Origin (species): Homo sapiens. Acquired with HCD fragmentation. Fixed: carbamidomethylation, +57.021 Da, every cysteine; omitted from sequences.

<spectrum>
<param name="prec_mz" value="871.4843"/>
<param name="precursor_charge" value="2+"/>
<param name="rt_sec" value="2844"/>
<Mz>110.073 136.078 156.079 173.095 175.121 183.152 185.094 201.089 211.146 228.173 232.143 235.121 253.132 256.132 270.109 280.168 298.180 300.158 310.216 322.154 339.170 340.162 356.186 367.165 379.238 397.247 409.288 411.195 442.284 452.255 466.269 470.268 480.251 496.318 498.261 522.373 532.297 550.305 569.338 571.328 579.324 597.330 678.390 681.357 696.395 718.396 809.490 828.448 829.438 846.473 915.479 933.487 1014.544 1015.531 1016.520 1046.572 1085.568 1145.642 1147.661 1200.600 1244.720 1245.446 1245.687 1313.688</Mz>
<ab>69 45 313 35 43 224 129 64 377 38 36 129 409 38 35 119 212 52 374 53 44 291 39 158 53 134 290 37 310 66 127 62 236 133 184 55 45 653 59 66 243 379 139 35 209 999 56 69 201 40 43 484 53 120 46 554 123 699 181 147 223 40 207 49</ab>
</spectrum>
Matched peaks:
immonium H 110.07
y1 156.08
a2 173.10
int PL-CO 183.15
int SP 185.09
b2 201.09
int PL 211.15
y2-H2O 235.12
y2 253.13
int ASP 256.13
b3-H2O 270.11
int SPL-H2O 280.17
int SPL 298.18
int PLV 310.22
y3-H2O 322.15
y3 340.16
b4-H2O 367.17
int PAPI 379.24
int SPLV 397.25
int PLVV 409.29
int PAPIS 466.27
a5 470.27
b5-H2O 480.25
b5 498.26
int PLVVI 522.37
y5-H2O 532.30
y5 550.31
a6 569.34
b6-H2O 579.32
b6 597.33
b7-H2O 678.39
b7 696.40
y7 718.40
b8 809.49
y8-H2O 828.45
y8-NH3 829.44
y9-H2O 915.48
y9 933.49
y10 1046.57
y11 1145.64
y12 1244.72
Putative peptide: EASPLVVISQPAPISPH
ID confidence: high
PTMs: none | Formula: C79H128N20O24 | Mass error: +7.5 ppm | Backbone bonds with an ion: 10 of 16 | Protein match: Calcium-binding and coiled-coil domain-containing protein 1 (CALCOCO1, Q9P1Z2) | Position in protein: 569-585 | Species: Homo sapiens